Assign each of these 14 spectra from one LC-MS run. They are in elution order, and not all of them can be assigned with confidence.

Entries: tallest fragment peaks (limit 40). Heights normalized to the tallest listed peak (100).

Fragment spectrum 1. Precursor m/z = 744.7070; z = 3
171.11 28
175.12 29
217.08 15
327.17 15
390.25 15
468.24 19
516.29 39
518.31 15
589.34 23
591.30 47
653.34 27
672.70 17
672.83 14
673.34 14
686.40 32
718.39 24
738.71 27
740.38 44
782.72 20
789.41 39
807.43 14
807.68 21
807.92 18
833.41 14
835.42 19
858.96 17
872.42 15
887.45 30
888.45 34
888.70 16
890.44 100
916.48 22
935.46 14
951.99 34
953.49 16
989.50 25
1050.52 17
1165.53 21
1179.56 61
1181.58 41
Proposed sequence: LTGRHETASIDYFSHGVANR selected as M+1 - 90%
Bond coverage: 8 of 19
Precursor neutral mass: 2231.099 Da (M+1 peak)
Fragment annotation: y1 (175.12), y6^2 (327.17), b9-18^2 (468.24), y5 (516.29), b11^2 (591.30), y6 (653.34), b12^2 (672.83), y7 (740.38), y8 (887.45), y8 iso1 (888.45), b9-18 (935.46), b9 (953.49), y9 (1050.52), y10 (1165.53), b11 (1181.58)

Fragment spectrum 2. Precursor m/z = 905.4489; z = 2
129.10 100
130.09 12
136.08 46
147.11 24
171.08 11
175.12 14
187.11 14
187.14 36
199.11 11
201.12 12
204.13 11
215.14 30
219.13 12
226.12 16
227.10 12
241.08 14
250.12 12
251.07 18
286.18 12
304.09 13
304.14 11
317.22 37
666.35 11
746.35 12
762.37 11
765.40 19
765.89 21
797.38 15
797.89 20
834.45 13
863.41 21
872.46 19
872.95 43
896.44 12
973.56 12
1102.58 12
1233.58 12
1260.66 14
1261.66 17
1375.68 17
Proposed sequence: TIAM[+15.9949]DGTEGLVRGQICK selected as M+2 - 75%; TIAM[+15.9949]DGTEGLVRGQ[+0.9840]ICK selected as M+1 - 5%
Either deamidation, or the instrument picked a heavier isotope.
Precursor neutral mass: 1808.883 Da (M+2 peak)
Fragment annotation (top candidate): y1-18 (129.10), y1-17 (130.09), y1 (147.11), a2 (187.14), b2 (215.14), y2 (250.12), b3 (286.18), y15^2 (797.38), y15^2 iso1 (797.89), y9 (973.56), y12 (1260.66), y12 iso1 (1261.66), y13 (1375.68)

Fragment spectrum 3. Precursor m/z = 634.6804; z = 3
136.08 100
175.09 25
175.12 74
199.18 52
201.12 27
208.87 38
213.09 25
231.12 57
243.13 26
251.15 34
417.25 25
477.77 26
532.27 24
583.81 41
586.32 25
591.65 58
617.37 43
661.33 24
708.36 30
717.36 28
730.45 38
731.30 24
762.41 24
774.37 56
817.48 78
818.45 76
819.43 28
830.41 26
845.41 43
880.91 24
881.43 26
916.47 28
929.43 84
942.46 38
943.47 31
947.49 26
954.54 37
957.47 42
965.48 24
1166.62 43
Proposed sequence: KHLELNPDHSIVETLR selected as M+1 - 90%
Bond coverage: 8 of 15
Precursor neutral mass: 1901.019 Da (M+1 peak)
Fragment annotation: y1 (175.12), y8^2 (477.77), y10^2 (583.81), y15^3 (591.65), y5 (617.37), y6 (730.45), y7 (817.48), y14^2 (818.45), b8 (947.49), y8 (954.54), y10 (1166.62)

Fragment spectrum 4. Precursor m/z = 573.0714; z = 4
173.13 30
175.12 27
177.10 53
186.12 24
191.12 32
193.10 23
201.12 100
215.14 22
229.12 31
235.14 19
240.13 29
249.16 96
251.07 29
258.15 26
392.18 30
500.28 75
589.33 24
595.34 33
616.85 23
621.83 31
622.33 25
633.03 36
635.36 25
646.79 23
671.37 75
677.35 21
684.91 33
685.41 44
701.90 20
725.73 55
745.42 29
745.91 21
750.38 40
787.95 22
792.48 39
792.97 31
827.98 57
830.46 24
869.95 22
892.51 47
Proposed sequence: LYDIEASKVNTLIRPDGQKK selected as M+1 - 90%
Bond coverage: 8 of 19
Precursor neutral mass: 2288.256 Da (M+1 peak)
Fragment annotation: a2 (249.16), b3 (392.18), y16^3 (595.34), y17^3 (633.03), y11^2 (635.36), y18^3 (671.37), y12^2 (684.91), y12^2 iso1 (685.41), y19^3 (725.73), y14^2 (792.48), y15^2 (827.98), y16^2 (892.51)

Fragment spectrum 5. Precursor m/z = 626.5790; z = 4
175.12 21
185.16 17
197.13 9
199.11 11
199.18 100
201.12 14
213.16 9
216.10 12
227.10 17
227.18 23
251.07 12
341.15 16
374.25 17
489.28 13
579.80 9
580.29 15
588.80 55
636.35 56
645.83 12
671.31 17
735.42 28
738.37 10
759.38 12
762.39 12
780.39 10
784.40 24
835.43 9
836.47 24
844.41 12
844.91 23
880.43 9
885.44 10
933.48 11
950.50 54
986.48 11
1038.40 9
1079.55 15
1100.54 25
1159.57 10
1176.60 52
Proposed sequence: LIGDGAKNQLTTNPENTVFDAKR selected as M+1 - 90%; LIGDGAKN(+0.98)QLTTNPENTVFDAKR - 5%
Either deamidation, or the instrument picked a heavier isotope.
Bond coverage: 12 of 22
Precursor neutral mass: 2502.287 Da (M+1 peak)
Fragment annotation (top candidate): y1 (175.12), int. PE-28 (199.11), a2 (199.18), int. TV (201.12), int. TN (216.10), int. PE (227.10), b2 (227.18), int. NPE (341.15), y3 (374.25), y4 (489.28), y10-18^2 (579.80), y10-17^2 (580.29), y10^2 (588.80), y5 (636.35), y11^2 (645.83), y6 (735.42), y13-17^2 (738.37), y21^3 (759.38), y7 (836.47), y8-17 (933.48), y8 (950.50), y9 (1079.55), b21^2 (1100.54), y10-17 (1159.57), y10 (1176.60)

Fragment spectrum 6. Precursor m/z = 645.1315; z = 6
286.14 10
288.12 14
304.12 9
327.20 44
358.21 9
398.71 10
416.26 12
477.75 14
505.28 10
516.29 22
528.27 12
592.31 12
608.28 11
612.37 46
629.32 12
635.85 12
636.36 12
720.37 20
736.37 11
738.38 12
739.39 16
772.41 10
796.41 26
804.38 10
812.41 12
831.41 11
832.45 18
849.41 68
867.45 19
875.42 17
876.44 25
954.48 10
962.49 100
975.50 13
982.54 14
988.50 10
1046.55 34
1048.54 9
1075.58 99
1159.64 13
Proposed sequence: ITGEVEGLTEGEHGFHVHQFGDGTNGCTSAGPHFNPK selected as M+2 - 65%; ITGEVEGLTEGEHGFHVHQFGDGTN[+0.9840]GCTSAGPHFNPK selected as M+1 - 20%
Either deamidation, or the instrument picked a heavier isotope.
Precursor neutral mass: 3864.745 Da (M+2 peak)
Fragment annotation (top candidate): y3 (358.21), y7^2 (398.71), y9^2 (477.75), y4 (505.28), y10^2 (528.27), y12^2 (608.28), b6 (629.32), y6 (739.39), y7 (796.41), y8 (867.45), y9 (954.48)

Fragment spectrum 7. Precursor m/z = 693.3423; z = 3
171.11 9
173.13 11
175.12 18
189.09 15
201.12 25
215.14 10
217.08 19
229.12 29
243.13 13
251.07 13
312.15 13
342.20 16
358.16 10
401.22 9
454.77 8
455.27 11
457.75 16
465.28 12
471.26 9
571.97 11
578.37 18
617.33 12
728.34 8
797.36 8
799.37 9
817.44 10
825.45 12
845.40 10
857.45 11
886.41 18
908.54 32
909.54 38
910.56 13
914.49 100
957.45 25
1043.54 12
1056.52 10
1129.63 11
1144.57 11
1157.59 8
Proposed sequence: SEFPM(+15.99)ILVGNKSDLEPER selected as M+1 - 70%
Precursor neutral mass: 2077.005 Da (M+1 peak)
Fragment annotation: y1 (175.12), a2 (189.09), b2 (217.08), y3 (401.22), y15^3 (571.97), y15-64^2 (825.45), y7 (845.40), y15^2 (857.45), y10 (1144.57)

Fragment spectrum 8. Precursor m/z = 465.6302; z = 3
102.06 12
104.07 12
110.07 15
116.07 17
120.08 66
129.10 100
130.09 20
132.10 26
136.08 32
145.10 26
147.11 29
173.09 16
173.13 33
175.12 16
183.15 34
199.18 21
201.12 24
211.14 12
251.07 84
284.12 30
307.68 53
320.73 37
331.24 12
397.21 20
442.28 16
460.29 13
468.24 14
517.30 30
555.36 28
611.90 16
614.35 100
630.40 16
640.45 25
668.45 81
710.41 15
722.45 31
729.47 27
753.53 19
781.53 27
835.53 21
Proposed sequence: TAIRLLLPGELAK - 99%
Mass error: +2.2 ppm
Bond coverage: 8 of 12
Precursor neutral mass: 1393.869 Da
Fragment annotation: imm(E) (102.06), y1-18 (129.10), y1-17 (130.09), a2 (145.10), y1 (147.11), b2 (173.09), int. LP-28 (183.15), y2-17 (201.12), int. LP (211.14), int. PGE (284.12), y6^2 (307.68), y3 (331.24), int. LPGE (397.21), b4 (442.28), int. PGELA (468.24), y5 (517.30), b5 (555.36), y11^2 (611.90), y6 (614.35), a6 (640.45), b6 (668.45), y7-17 (710.41), a7 (753.53), b7 (781.53)

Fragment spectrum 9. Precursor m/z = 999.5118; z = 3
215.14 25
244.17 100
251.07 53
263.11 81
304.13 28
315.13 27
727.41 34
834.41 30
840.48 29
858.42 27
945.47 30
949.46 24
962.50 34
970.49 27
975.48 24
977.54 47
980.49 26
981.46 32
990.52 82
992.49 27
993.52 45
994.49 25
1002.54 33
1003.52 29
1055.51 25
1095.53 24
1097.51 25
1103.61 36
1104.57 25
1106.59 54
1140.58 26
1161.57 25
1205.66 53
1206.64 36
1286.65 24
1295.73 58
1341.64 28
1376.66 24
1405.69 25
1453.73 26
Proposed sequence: NAESNAEFKGLDVDSLVVEHIQVNAAPK selected as M+2 - 85%
Bond coverage: 6 of 27
Precursor neutral mass: 2995.514 Da (M+2 peak)
Fragment annotation: y2 (244.17), b3 (315.13), y7 (727.41), y19^2 (1002.54), y10 (1106.59), y11 (1205.66)

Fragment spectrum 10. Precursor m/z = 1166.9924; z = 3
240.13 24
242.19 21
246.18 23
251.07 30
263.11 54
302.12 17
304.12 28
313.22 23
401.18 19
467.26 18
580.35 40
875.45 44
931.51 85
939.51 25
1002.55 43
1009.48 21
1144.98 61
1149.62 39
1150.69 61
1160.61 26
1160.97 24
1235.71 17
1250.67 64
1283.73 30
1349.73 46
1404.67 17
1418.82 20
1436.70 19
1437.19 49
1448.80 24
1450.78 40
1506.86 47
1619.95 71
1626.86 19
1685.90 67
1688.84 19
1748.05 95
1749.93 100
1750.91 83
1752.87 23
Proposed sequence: IGGIGTVPVGRVETGILKP(+15.99)GMVVTFAPTGLSTEVK selected as M+2 - 45%; IGGIGTVPVGRVETGILKPGM(+15.99)VVTFAPTGLSTEVK selected as M+2 - 40%
Same sequence; the site is what is uncertain.
Precursor neutral mass: 3497.955 Da (M+2 peak)
Fragment annotation (top candidate): int. LK (242.19), y2 (246.18), int. P(+15.99)GM (302.12), int. P(+15.99)GMV (401.18), b7-18 (580.35), y17^2 (875.45), y9 (931.51), y18^2 (939.51), y10 (1002.55), y11 (1149.62), b13 (1235.71), y12 (1250.67), b26^2 (1283.73), y13 (1349.73), y14 (1448.80), b16 (1506.86), b17 (1619.95), b18 (1748.05)

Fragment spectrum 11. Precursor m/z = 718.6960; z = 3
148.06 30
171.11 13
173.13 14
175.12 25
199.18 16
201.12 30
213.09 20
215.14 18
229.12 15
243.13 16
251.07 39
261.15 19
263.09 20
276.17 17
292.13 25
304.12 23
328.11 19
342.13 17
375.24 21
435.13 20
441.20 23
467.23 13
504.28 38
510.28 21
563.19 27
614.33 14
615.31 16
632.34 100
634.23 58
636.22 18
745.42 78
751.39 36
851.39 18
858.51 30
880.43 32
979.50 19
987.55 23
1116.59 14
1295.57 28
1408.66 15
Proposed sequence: AKFYPEDVSEELIQEVTR selected as M+1 - 99%
Bond coverage: 11 of 17
Precursor neutral mass: 2153.066 Da (M+1 peak)
Fragment annotation: int. VT-28 (173.13), y1 (175.12), int. VT (201.12), int. EL-28 (215.14), int. EV (229.12), int. EL (243.13), y2 (276.17), int. PED (342.13), y3 (375.24), int. PEDV (441.20), b8-17^2 (467.23), y4 (504.28), b4 (510.28), y5-18 (614.33), y5-17 (615.31), y5 (632.34), y6 (745.42), b7 (851.39), y7 (858.51), y8 (987.55), y9 (1116.59), b11 (1295.57), b12 (1408.66)

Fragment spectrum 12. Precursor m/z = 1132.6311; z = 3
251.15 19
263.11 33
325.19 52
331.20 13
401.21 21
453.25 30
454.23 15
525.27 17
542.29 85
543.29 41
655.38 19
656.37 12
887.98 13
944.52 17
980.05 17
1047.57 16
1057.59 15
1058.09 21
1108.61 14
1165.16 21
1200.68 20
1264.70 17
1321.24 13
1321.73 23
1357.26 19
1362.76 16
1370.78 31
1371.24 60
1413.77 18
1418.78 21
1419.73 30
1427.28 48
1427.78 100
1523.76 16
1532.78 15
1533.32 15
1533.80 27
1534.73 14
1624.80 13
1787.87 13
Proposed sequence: HLQLAVRNDEELN(+0.98)KLLAGVTIAQGGVLPNIQA - 30%; HLQLAVRN(+0.98)DEELNKLLAGVTIAQGGVLPNIQA - 25%; HLQ(+0.98)LAVRNDEELNKLLAGVTIAQGGVLPNIQA - 15%
Same sequence; the site is what is uncertain.
Precursor neutral mass: 3394.871 Da
Fragment annotation (top candidate): b2 (251.15), int. LPN (325.19), y3 (331.20), int. PNIQ (453.25), y5-17 (525.27), y5 (542.29), y6 (655.38), b15^2 (887.98), b16^2 (944.52), b17^2 (980.05), b9 (1047.57), b19^2 (1058.09), b20^2 (1108.61), b21^2 (1165.16), b22^2 (1200.68), b23^2 (1264.70), b25^2 (1321.73), y14-18 (1362.76), b26^2 (1371.24), b27-18^2 (1418.78), b27^2 (1427.78), b29^2 (1533.32), b13 (1533.80)

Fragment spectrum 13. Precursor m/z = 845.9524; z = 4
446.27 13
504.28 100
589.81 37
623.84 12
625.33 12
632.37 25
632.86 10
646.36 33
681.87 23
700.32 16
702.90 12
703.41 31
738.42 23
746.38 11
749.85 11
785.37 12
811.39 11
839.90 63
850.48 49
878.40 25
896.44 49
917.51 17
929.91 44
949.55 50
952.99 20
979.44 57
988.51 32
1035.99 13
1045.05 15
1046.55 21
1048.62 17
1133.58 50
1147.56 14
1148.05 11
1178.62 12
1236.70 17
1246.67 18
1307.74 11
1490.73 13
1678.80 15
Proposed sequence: ILQDHKSLQDIIAILGMDELSEDDKLTVAR selected as M+1 - 90%
Bond coverage: 13 of 29
Precursor neutral mass: 3379.780 Da (M+1 peak)
Fragment annotation: y4 (446.27), b10^2 (589.81), y11^2 (623.84), b11^2 (646.36), b12^2 (702.90), b13^2 (738.42), y14^2 (811.39), y15^2 (839.90), y16^2 (896.44), y8 (917.51), y17^2 (952.99), y18^2 (988.51), y19^2 (1045.05), y9 (1046.55), y10 (1133.58), b10 (1178.62), y11 (1246.67), y13 (1490.73), y15 (1678.80)

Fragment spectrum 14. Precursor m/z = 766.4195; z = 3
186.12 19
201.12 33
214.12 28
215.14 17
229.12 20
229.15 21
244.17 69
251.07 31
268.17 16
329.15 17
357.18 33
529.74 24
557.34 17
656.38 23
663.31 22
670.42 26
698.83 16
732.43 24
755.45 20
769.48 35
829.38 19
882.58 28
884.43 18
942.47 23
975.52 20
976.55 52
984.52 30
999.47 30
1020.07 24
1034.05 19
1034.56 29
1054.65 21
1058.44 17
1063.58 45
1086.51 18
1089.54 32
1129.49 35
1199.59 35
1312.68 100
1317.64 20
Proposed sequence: AAAYKM(+15.99)YGDAALTALVLEALPK selected as M+1 - 90%
Bond coverage: 9 of 21
Precursor neutral mass: 2296.237 Da (M+1 peak)
Fragment annotation: a3 (186.12), b3 (214.12), y2 (244.17), b10^2 (529.74), y5 (557.34), b13-18^2 (663.31), y6 (670.42), b14-18^2 (698.83), y15-18^2 (732.43), y7 (769.48), y8 (882.58), y10 (1054.65), b10 (1058.44), b11 (1129.49)

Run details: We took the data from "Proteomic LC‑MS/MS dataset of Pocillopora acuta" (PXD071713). Organism(s): Pocillopora acuta. The sample: material: whole larvae (pool of 10); time: planula larva. Digestion of the proteins employed trypsin. Mass spectrometer: Q Exactive HF. Fragmentation method: HCD.